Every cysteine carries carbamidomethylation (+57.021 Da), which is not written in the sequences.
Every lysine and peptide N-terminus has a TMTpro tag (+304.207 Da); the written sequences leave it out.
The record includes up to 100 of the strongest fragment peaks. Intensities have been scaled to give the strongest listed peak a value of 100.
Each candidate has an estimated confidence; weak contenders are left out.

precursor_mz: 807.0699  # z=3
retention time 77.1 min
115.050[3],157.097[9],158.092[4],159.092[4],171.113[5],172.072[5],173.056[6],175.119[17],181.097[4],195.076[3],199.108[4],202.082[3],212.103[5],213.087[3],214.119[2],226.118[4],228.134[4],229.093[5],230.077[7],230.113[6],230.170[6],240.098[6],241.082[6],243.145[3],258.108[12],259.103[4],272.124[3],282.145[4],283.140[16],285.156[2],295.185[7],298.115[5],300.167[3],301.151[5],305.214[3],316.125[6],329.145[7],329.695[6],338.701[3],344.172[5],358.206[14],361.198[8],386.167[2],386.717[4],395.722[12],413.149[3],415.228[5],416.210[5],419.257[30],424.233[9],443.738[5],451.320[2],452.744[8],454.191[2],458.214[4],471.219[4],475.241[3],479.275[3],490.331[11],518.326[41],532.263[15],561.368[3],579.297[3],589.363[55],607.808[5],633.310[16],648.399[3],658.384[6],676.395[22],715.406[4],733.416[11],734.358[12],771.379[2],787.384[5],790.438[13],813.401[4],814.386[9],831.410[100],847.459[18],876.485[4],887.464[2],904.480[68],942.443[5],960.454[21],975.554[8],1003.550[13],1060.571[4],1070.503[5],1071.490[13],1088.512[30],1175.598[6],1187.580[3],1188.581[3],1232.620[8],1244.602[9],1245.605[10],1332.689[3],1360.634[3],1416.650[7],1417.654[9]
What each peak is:
y1 +R: 175.119
y2 +W: 361.198
y3 +N: 475.241
y4 +G: 532.263
y5 +T: 633.310
y6 +T: 734.358
y7 +P: 831.410
y7++: 416.210
y8 +E: 960.454
y9 +Q: 1088.512
y10 +V: 1187.580
y11 +G: 1244.602
y13 +GD: 1416.650
b1 +N: 419.257
b2 +V: 518.326
b3 +A: 589.363
b4 +S: 676.395
b5 +G: 733.416
b6 +G: 790.438
b7 +G: 847.459
b8 +G: 904.480
b9 +V: 1003.550
b10 +G: 1060.571
b11 +D: 1175.598
b12 +G: 1232.620
y1-NH3: 158.092
y2-NH3: 344.172
y3-NH3: 458.214
y7-H2O: 813.401
y7-NH3: 814.386
y8-H2O: 942.443
y9-H2O: 1070.503
y9-NH3: 1071.490
b4-H2O: 658.384
b5-H2O: 715.406
a2: 490.331
a3: 561.368
a4: 648.399
a8: 876.485
a9: 975.554
internal GG: 115.050
internal GV: 157.097
internal VA: 171.113
internal GN: 172.072
internal GD: 173.056
internal PT-H2O: 181.097
internal PT: 199.108
internal SGG: 202.082
internal GGV: 214.119
internal VQ: 228.134
internal GGGG: 229.093
internal GDG: 230.077
internal QE-CO: 230.113
internal QE-H2O: 240.098
internal QE: 258.108
internal SGGG: 259.103
internal VGD: 272.124
internal GVQ: 285.156
internal GVGD: 329.145
internal PTTGN: 471.219
imm(W): 159.092
tag ion: 305.214
y10 isotope: 1188.581
y11 isotope: 1245.605
y13 isotope: 1417.654
ID: NVASGGGGVGDGVQEPTTGNWR - confident, 99%
Mods: only the fixed ones | Error: +1.2 ppm | Bonds covered: 21 of 21 | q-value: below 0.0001 | Measured neutral mass: 2418.188 Da

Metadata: Sample species: Homo sapiens. Cardiomyocytes were lysed in SDS, reduced, alkylated, digested with trypsin, labelled with TMTpro, pooled and split into 20 high-pH fractions. FFPE heart tissue was digested label-free. Both were run on nanoLC C18 with Orbitrap Exploris 480 DDA. The enzyme used for digestion was trypsin. How were the spectra acquired? On Orbitrap Exploris 480, using HCD.